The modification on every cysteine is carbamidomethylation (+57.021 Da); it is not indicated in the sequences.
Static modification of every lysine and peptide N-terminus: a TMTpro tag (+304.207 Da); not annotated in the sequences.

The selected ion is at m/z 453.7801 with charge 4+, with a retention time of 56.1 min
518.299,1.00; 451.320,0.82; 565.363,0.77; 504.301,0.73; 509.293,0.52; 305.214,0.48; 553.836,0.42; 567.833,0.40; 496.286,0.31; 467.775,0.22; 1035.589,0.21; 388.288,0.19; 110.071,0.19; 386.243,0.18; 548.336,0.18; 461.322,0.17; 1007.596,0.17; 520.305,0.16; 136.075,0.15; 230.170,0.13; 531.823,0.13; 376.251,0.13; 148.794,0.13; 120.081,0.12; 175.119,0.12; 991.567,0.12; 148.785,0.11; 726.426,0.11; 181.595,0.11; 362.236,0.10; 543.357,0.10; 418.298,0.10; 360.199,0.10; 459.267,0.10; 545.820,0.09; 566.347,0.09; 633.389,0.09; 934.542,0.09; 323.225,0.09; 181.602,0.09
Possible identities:
  RVPGGYTVINK - firm, 99%
Mods: only the fixed ones
Chemical formula: C70[13C]14H140N18[15N]4O21
Calculated mass: 1811.0914 Da
Precursor error: -0.1 ppm
Explained intensity: 56%
Cleavages seen: 6 of 10
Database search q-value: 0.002
Taxon: Mus musculus
Neutral mass: 1811.091 Da
Matched peaks:
518.299,1.00 b_7++; 451.320,0.82 y_1+; 565.363,0.77 y_2+; 504.301,0.73 none; 509.293,0.52 b_7-H2O++; 305.214,0.48 intact tag; 553.836,0.42 none; 567.833,0.40 b_8++; 496.286,0.31 none; 467.775,0.22 b_6++; 1035.589,0.21 b_7+; 388.288,0.19 none; 110.071,0.19 none; 386.243,0.18 b_5++; 548.336,0.18 y_2-NH3+; 461.322,0.17 none; 1007.596,0.17 a_7+; 520.305,0.16 none; 136.075,0.15 imm Y; 230.170,0.13 none; 531.823,0.13 none; 376.251,0.13 none; 148.794,0.13 none; 120.081,0.12 none; 175.119,0.12 none; 991.567,0.12 none; 148.785,0.11 none; 726.426,0.11 none; 181.595,0.11 none; 362.236,0.10 none; 543.357,0.10 b_2-NH3+; 418.298,0.10 none; 360.199,0.10 none; 459.267,0.10 none; 545.820,0.09 none; 566.347,0.09 none; 633.389,0.09 none; 934.542,0.09 b_6+; 323.225,0.09 none; 181.602,0.09 none

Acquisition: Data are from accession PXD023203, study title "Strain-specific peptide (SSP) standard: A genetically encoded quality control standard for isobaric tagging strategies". Species: Mus musculus. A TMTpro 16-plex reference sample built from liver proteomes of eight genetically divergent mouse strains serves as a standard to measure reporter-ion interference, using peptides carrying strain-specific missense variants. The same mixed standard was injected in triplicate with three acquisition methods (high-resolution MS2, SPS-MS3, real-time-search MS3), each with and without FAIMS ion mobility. Sample conditions: material: liver; mixed channels: liver from 8 mouse strains (129S1/SvImJ, A/J, C57BL/6J, CAST/EiJ, NOD/ShiLtJ, NZO/HlLtJ, PWK/PhJ, WSB/EiJ). Proteins were digested with trypsin. MS2 spectra: HCD, acquired on Orbitrap Eclipse.